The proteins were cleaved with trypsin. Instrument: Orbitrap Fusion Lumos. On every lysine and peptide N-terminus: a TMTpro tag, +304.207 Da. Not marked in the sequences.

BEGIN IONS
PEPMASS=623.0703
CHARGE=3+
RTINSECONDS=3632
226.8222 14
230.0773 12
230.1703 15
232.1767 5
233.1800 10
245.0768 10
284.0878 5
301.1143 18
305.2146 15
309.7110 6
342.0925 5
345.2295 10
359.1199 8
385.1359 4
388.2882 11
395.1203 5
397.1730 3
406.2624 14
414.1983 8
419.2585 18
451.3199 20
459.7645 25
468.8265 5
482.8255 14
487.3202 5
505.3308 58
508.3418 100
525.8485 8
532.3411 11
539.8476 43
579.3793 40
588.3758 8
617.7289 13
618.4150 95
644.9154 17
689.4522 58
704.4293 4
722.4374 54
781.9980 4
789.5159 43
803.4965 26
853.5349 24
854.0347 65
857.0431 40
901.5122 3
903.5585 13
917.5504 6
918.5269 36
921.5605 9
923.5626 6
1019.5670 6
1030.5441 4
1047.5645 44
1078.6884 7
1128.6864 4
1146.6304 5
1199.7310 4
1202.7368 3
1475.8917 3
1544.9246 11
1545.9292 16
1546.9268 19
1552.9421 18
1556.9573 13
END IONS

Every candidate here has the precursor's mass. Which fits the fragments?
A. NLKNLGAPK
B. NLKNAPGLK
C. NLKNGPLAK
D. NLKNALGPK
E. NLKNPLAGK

NLKNPLAGK, choice E. b and y ions matched in the spectrum: 8 for A, 8 for B, 8 for C, 8 for D and 12 for E.

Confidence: confident, 99%
Ion assignments: 305.2146 = whole tag | 419.2585 = b1 | 451.3199 = y1 | 482.8255 = b3 2+ | 508.3418 = y2 | 532.3411 = b2 | 539.8476 = b4 2+ | 579.3793 = y3 | 588.3758 = b5 2+ | 644.9154 = b6 2+ | 789.5159 = y5 | 903.5585 = y6 | 1078.6884 = b4
Another precursor seems to contribute: TVLANDEVVDGK, 3+, precursor 623.36. Ions: 505.3308 = b2 | 618.4150 = b3 | 689.4522 = b4 | 722.4374 = y4 | 803.4965 = b5 | 918.5269 = b6 | 1047.5645 = b7 | 1146.6304 = b8